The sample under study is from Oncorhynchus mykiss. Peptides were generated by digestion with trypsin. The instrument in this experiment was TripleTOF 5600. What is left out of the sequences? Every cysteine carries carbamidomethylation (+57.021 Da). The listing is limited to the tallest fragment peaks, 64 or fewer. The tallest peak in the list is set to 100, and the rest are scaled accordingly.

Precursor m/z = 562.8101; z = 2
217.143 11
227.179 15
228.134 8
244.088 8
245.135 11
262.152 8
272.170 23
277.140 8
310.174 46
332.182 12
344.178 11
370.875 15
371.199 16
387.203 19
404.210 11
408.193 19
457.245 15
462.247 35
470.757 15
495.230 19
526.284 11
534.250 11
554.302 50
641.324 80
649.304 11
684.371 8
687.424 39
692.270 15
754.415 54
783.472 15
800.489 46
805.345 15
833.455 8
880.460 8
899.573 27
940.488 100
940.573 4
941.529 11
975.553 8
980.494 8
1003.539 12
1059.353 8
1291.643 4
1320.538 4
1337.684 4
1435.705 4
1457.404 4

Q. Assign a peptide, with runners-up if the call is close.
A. AIWISPFYK, very strong

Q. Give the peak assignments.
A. 310.174 = y2, 387.203 = int(WIS), 408.193 = int(PFY), 457.245 = y3, 470.757 = y7^2+, 554.302 = y4, 641.324 = y5, 754.415 = y6, 940.488 = y7

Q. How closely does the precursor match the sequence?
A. Compared with the calculated m/z (562.8106), the error amounts to -0.9 ppm.

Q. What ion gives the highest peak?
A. The peak at m/z 940.488 is the ion y7, which here means the last 7 residues (WISPFYK), charge 1+.

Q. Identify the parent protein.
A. Amino acid transporter heavy chain SLC3A1 (A0A8C7RZS2), residues 176 to 184 (not unique: other genes encoding it, 2).